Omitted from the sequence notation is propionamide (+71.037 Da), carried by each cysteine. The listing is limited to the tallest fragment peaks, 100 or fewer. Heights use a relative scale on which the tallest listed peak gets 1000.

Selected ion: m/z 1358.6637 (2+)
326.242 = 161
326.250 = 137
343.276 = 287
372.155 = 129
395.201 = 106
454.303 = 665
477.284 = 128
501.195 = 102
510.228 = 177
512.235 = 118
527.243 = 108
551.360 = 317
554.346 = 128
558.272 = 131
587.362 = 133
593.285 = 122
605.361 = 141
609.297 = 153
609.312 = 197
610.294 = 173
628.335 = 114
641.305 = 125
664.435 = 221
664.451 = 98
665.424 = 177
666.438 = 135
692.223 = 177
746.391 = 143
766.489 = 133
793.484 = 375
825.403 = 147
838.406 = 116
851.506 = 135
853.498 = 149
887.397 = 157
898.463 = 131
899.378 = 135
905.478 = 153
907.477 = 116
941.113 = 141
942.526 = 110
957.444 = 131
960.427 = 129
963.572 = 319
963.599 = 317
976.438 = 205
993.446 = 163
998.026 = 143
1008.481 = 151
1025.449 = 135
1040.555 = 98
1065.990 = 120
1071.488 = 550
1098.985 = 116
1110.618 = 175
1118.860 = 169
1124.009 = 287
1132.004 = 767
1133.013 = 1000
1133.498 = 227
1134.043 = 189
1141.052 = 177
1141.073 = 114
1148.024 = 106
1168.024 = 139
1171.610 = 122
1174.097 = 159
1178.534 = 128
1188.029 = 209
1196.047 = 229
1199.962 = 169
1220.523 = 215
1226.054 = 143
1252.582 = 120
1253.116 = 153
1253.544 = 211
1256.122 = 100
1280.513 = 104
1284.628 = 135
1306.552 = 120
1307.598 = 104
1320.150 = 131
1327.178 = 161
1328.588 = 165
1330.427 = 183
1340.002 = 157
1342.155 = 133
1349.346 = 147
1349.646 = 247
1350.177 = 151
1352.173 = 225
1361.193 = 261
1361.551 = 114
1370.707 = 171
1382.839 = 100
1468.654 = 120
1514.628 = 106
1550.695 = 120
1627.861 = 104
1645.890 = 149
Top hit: VILQPIEGIM(+15.99)GSDYINANYVDGYR
Match probability: 99%
Mods: oxidation on M10; Formula: C121H186N30O39S; Theoretical neutral mass: 2715.3214 Da; Precursor error: -3.2 ppm; Share of listed intensity explained: 27%; From protein: Receptor-type tyrosine-protein phosphatase S (PTPRS, Q13332); Organism: Homo sapiens; Neutral mass: 2715.313 Da; Order not fixed by the main ion series: V1-I2, G8-I9, G11-I15, A17-Y19, G22-R24
Peak labels: 326.242 b3 | 395.201 y3 | 454.303 b4 | 510.228 y4 | 551.360 b5 | 609.297 y5 | 664.435 b6 | 793.484 b7 | 957.444 y8 | 963.599 b9 | 1071.488 y9 | 1110.618 b10 | 1132.004 y20++ | 1196.047 y21++ | 1252.582 y22++ | 1349.646 precursor-H2O++ | 1350.177 precursor-NH3++ | 1627.861 b15-H2O

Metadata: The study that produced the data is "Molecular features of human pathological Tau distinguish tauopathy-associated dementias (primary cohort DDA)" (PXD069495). The sample material stems from Homo sapiens. Recorded for this sample: material: cerebral cortex; clinical group: chronic traumatic encephalopathy; extract: sarkosyl-insoluble fraction. For digestion, trypsin was used. For these measurements the instrument was timsTOF Pro.